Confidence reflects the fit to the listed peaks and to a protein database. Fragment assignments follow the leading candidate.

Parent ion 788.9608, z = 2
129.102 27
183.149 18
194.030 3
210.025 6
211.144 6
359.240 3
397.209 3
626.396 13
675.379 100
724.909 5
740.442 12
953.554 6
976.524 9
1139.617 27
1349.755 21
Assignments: 359.240 = y3; 626.396 = y6; 740.442 = y7; 953.554 = y9; 1139.617 = y11; 1349.755 = y13; 675.379 = y13^2; 724.909 = y14^2; 211.144 = b2-17; 397.209 = int. PIGE
Candidate: KVPIGENVNPAVIAR (99%)
Mods: none
Chemical formula: C70H121N21O20
Backbone bonds with an ion: 7 of 14
Protein: ATP-dependent zinc metalloprotease FtsH (ftsH, Q88DV1)
Residues: 342-356
Taxon: Pseudomonas putida
Precursor neutral mass: 1575.907 Da

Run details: Sample organism: Pseudomonas putida KT2440. Sample details: strain: PaW85 (KT2440 isogenic); material: whole cells; genotype: wild type; medium: M9 glucose + casamino acids; time: mid-log phase. Peptides were produced with trypsin as the protease. Instrument: LTQ Orbitrap XL.